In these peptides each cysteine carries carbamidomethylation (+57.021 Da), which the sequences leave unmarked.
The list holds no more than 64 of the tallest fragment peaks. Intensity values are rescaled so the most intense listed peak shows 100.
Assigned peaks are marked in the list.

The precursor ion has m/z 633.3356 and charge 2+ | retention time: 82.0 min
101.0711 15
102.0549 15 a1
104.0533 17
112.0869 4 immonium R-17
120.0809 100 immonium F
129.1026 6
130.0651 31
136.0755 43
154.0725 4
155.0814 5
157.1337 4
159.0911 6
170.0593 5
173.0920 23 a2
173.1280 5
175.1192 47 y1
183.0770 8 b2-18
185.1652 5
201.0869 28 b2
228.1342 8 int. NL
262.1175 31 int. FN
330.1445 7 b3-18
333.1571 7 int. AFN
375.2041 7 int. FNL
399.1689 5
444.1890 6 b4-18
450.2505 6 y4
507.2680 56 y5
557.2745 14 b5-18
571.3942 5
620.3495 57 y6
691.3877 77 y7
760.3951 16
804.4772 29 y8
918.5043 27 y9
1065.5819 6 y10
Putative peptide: EAFNLALGGFAR (confidence 0.99)
Calculated monoisotopic mass: 1264.6564 Da
Observed mass: 1264.657 Da
Residues whose order the peaks leave open: E1-A2, G9-A11

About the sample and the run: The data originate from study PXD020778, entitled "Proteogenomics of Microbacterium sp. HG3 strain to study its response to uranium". The sample comes from Microbacterium sp. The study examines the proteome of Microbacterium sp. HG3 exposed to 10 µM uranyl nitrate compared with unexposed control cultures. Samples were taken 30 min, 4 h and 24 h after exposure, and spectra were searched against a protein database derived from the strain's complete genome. Experimental condition: strain: HG3. Proteins were cut into peptides with trypsin. Measurements were performed with Q Exactive HF as the instrument.